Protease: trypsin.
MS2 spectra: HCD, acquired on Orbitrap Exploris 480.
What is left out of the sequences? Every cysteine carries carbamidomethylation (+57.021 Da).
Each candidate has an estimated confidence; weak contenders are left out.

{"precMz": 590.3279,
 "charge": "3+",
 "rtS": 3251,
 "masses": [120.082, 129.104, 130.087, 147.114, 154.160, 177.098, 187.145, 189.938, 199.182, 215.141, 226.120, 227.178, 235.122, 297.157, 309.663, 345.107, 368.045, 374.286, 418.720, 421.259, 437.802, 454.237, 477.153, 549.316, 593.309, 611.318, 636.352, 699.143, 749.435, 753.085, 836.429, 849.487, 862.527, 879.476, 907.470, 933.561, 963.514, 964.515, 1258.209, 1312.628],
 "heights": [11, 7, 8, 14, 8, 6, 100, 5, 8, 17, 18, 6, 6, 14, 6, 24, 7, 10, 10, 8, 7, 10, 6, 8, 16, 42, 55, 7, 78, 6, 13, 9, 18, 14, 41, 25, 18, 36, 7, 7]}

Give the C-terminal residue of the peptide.
The residue is arginine (R).

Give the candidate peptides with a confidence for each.
#1 EERPVPQAILSQFVR: 99%

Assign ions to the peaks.
120.082 = Imm-F | 199.182 = internal-IL-CO | 226.120 = internal-PQ | 227.178 = internal-IL | 297.157 = b5-H2O++ | 418.720 = b7++ | 421.259 = y3 | 454.237 = b8++ | 549.316 = y4 | 593.309 = b5-H2O | 611.318 = b5 | 636.352 = y5 | 749.435 = y6 | 836.429 = b7 | 862.527 = y7 | 879.476 = a8 | 907.470 = b8 | 933.561 = y8

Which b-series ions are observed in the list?
b5, b7 and b8.